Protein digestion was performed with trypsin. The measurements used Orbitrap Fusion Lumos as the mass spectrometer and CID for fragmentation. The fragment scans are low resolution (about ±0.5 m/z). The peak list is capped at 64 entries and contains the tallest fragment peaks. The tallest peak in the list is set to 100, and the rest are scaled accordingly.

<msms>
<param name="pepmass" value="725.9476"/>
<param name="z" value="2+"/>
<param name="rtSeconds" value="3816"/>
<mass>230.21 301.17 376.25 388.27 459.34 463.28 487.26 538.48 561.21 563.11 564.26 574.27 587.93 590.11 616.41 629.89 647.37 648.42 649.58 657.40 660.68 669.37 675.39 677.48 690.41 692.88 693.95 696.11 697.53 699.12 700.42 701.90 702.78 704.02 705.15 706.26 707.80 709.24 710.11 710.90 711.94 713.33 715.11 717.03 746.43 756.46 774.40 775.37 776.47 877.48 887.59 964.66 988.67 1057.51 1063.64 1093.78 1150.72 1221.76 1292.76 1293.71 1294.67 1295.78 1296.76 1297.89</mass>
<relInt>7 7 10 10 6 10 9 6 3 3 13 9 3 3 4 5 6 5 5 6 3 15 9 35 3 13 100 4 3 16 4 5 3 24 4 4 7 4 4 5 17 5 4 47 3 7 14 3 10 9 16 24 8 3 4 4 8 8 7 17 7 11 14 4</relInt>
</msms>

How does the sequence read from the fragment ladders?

Converting the precursor at m/z 725.9476 (2+) to neutral mass gives 1449.881 Da.

y ions: C-terminus first, starting mass water plus a proton (19.018):
y1 376.25: +357.23 = K(+229.16)
y2 463.28: +87.03 = S
y3 564.26: +100.98 = T
y4 677.48: +113.22 = L/I
y5 776.47: +98.99 = V
y6 877.48: +101.01 = T
y7 964.66: +87.18 = S
y8 1063.64: +98.98 = V
y9 1150.72: +87.08 = S
Final y -> MH+: 300.17 = A with the terminal +229.16

For the b series, read from the N-terminus and start from a proton (1.007):
b1 301.17: +300.16 = A with the terminal +229.16
b2 388.27: +87.10 = S
b3 487.26: +98.99 = V
b4 574.27: +87.01 = S
b5 675.39: +101.12 = T
b6 774.40: +99.01 = V
b7 887.59: +113.19 = L/I
b8 988.67: +101.08 = T
End of the b ladder to MH+ - H2O: 444.21 = a gap that may be K(+229.16) + S (this step gives no order)

Matched to [+229.1629]-ASVSTVLTSK[+229.1629], 1449.881 Da calc. The masses do not tell L from I, so that choice is not read from the ladders.

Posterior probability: 0.99
Marked peaks: 301.17 b1, 376.25 y1, 388.27 b2, 459.34 a3, 463.28 y2, 487.26 b3, 564.26 y3, 574.27 b4, 647.37 a5, 657.40 b5-H2O, 675.39 b5, 677.48 y4, 717.03 p-H2O^2, 746.43 a6, 756.46 b6-H2O, 774.40 b6, 775.37 b6 isotope, 776.47 y5, 877.48 y6, 887.59 b7, 964.66 y7, 988.67 b8, 1057.51 b9-H2O, 1063.64 y8, 1150.72 y9